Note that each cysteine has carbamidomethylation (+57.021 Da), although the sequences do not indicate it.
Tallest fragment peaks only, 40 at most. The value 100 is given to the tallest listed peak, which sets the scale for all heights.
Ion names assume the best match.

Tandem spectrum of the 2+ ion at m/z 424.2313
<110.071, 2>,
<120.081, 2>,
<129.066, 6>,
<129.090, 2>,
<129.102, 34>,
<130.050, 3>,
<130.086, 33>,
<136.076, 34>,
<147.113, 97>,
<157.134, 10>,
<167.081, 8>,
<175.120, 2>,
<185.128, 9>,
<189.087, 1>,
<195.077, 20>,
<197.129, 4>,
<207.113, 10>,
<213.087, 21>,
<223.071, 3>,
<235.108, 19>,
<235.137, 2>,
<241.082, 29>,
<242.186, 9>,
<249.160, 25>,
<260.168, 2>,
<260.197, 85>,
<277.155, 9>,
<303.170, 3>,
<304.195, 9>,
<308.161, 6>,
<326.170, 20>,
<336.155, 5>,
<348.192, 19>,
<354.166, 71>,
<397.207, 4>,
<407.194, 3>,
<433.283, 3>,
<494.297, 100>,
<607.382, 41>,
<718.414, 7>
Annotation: {"129.102": "y1-H2O", "130.086": "y1-NH3", "136.076": "immonium Y", "147.113": "y1", "157.134": "int LA-CO", "185.128": "int LA", "207.113": "int AY-CO", "213.087": "a2", "223.071": "b2-H2O", "235.108": "int AY", "241.082": "b2", "242.186": "y2-H2O", "249.160": "int YL-CO", "260.197": "y2", "277.155": "int YL", "304.195": "y5++", "326.170": "a3", "336.155": "b3-H2O", "348.192": "int LAY", "354.166": "b3", "407.194": "b4-H2O", "494.297": "y4", "607.382": "y5", "718.414": "y6"}
Assignment: EE(-h2o)LAYLK (low, 60%) / E(-h2o)ELAYLK (very low, 30%)
The doubt is over which residue is modified.
Observed mass: 846.448 Da

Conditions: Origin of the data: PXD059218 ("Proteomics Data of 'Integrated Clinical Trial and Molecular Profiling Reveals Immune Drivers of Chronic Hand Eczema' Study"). Source organism: Homo sapiens. The sample: material: skin. Enzyme used for proteolysis: trypsin. Run on Orbitrap Exploris 480, fragmented with HCD.